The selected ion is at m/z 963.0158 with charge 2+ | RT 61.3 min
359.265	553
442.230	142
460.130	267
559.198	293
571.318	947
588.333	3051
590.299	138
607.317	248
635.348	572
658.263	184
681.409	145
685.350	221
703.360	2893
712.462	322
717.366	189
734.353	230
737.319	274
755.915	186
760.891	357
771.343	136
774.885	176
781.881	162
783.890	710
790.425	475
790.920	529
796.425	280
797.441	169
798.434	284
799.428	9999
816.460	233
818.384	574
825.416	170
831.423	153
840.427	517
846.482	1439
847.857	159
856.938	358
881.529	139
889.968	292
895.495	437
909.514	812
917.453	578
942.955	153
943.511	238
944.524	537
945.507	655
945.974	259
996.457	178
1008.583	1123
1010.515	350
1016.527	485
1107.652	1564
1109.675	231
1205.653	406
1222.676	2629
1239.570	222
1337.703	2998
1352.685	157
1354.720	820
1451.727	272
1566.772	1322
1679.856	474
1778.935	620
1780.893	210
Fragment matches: 359.265 (y_3+ +LVK), 588.333 (y_6+ +GGD), 703.360 (y_7+ +D), 818.384 (y_8+ +D), 917.453 (y_9+ +V), 1016.527 (y_10+ +V), 1354.720 (y_13+ +PQI), 755.915 (y_14++ +R), 799.428 (y_15++ +S), 856.938 (y_16++ +D), 571.318 (b_5+), 796.425 (b_7+ +PQ), 909.514 (b_8+ +I), 1008.583 (b_9+ +V), 1107.652 (b_10+ +V), 1222.676 (b_11+ +D), 1337.703 (b_12+ +D), 1566.772 (b_15+ +GGD), 783.890 (b_15++), 1679.856 (b_16+ +L), 840.427 (b_16++), 1778.935 (b_17+ +V), 889.968 (b_17++), 685.350 (y_7-H2O+), 790.425 (y_15-H2O++), 790.920 (y_15-NH3++), 1205.653 (b_11-NH3+), 717.366 (b_14-H2O++), 774.885 (b_15-H2O++), 831.423 (b_16-H2O++)
Candidate: VIDSRPQIVVDDGGDLVK [very strong]
Chemical formula: C83H141N23O29; Calculated mass: 1924.0266 Da; Precursor mass error: -4.9 ppm; Precursor neutral mass: 1924.017 Da

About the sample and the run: The digestion used trypsin. Spectra from LTQ Orbitrap Velos, fragmentation method CID.